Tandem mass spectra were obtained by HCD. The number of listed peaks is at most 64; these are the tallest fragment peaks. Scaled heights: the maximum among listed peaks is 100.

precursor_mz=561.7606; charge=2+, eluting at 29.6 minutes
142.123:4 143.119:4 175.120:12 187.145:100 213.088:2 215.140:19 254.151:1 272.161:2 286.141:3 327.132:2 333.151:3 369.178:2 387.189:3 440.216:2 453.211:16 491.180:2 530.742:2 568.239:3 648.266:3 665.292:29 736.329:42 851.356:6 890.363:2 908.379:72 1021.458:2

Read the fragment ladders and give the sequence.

With a charge of 2+, the precursor at m/z 561.7606 amounts to 1121.507 Da as a neutral molecule.

y-ion series, C-terminus onward, starting at 19.018 (water plus a proton):
y1 175.120: +156.102 = R
y3 453.211: +278.091 = possibly D + Y, or F + M, or M + M(+15.99)
y4 568.239: +115.028 = D
y5 665.292: +97.053 = P
y6 736.329: +71.037 = A
y7 851.356: +115.027 = D
y8 908.379: +57.023 = G
y9 1021.458: +113.079 = L/I
From the last y ion to the whole peptide (MH+): 101.06 = T

b ions, from the N-terminus, starting at a proton (1.007):
b2 215.140: +214.133 = possibly L/I + T
b3 272.161: +57.021 = G
b4 387.189: +115.028 = D

Result: TLGDAPD[278.091]R, incomplete where a mass is shown. Any L could be I.

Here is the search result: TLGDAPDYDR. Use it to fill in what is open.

278.091 Da is YD, whose residues add up to 278.090.
Calculated mass 1121.499 Da; observed 1121.507 Da.

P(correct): 99%
Peak annotations:
| m/z | ion |
|---|---|
| 187.145 | a2 |
| 908.379 | y8 |
| 736.329 | y6 |
| 665.292 | y5 |
| 215.140 | b2 |
| 453.211 | y3 |
| 175.120 | y1 |
| 851.356 | y7 |
| 387.189 | b4 |
| 333.151 | y5²⁺ |
| 568.239 | y4 |
| 286.141 | internal LGD |
| 648.266 | y5-NH3 |
| 272.161 | b3 |
| 890.363 | y8-H2O |
| 369.178 | b4-H2O |
| 440.216 | b5-H2O |
| 213.088 | internal PD |
| 1021.458 | y9 |
| 491.180 | internal PDYD |
| 254.151 | b3-H2O |